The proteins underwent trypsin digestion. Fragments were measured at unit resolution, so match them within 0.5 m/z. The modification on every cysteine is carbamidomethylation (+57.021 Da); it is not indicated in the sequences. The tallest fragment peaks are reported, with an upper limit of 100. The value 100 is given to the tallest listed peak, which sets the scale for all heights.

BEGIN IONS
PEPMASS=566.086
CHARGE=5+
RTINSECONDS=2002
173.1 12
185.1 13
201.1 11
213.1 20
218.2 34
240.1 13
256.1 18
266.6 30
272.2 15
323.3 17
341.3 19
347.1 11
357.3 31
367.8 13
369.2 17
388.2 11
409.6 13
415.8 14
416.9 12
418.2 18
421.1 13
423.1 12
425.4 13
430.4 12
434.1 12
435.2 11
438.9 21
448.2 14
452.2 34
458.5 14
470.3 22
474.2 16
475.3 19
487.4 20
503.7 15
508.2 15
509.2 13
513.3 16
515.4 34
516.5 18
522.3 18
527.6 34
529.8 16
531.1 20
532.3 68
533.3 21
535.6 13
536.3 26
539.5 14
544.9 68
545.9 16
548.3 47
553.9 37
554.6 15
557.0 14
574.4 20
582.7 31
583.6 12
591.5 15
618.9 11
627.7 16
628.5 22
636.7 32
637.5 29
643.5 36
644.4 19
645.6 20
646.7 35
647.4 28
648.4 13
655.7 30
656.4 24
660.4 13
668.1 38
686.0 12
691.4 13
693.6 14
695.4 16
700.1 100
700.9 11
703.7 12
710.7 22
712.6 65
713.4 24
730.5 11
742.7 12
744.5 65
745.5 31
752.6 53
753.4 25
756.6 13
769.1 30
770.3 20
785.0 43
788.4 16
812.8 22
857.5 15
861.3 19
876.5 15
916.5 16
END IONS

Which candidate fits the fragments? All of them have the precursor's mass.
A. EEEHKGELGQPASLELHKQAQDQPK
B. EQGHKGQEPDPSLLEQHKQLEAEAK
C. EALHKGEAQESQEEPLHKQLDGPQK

Selected: B, EQGHKGQEPDPSLLEQHKQLEAEAK. b and y ion matches: 11 for A, 28 for B and 12 for C.

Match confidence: secure, 99%
Fragment assignments: 218.2 y2 | 418.2 y4 | 452.2 b4 | 527.6 y9²⁺ | 553.9 b10²⁺ | 660.4 y6 | 712.6 y12²⁺ | 769.1 y13²⁺ | 788.4 y7 | 876.5 b8-H2O | 916.5 y8